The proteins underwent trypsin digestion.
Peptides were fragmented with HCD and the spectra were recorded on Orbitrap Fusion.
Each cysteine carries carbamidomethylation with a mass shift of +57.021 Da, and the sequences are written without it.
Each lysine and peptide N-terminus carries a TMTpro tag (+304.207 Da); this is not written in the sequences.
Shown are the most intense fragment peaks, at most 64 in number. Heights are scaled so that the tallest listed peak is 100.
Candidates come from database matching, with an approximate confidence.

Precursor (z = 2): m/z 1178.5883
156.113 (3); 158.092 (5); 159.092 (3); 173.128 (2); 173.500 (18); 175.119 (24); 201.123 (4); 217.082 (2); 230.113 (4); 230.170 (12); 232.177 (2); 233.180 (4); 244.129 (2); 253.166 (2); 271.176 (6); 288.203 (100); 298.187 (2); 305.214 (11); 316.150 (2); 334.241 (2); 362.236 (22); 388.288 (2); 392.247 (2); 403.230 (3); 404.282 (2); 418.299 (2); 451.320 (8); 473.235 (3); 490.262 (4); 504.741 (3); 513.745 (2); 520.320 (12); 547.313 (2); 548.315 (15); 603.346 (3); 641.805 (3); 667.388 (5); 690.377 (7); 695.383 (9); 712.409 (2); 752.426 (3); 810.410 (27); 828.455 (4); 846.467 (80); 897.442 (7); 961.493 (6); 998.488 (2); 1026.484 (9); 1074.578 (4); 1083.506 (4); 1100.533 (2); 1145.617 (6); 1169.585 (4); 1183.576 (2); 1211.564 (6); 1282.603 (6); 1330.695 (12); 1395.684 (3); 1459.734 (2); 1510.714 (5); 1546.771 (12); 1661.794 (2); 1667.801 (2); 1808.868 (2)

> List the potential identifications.
GWFDSEGQALDGVSISDLR 99%

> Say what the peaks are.
158.092	y1-NH3
159.092	immonium W
173.128	internal SI-CO
175.119	y1
201.123	internal SI
217.082	internal SE
244.129	internal GVS
271.176	y2-NH3
288.203	y2
305.214	intact tag
316.150	internal ISD
334.241	a1
362.236	b1
403.230	y3
473.235	y4-NH3
490.262	y4
520.320	a2
548.315	b2
603.346	y5
667.388	a3
690.377	y6
695.383	b3
810.410	b4
828.455	y8-H2O
846.467	y8
897.442	b5
961.493	y9
998.488	a6
1026.484	b6
1074.578	y10
1083.506	b7
1145.617	y11
1169.585	parent-H2O^2
1183.576	a8
1211.564	b8
1282.603	b9
1330.695	y13
1395.684	b10
1459.734	y14
1510.714	b11
1546.771	y15
1661.794	y16
1808.868	y17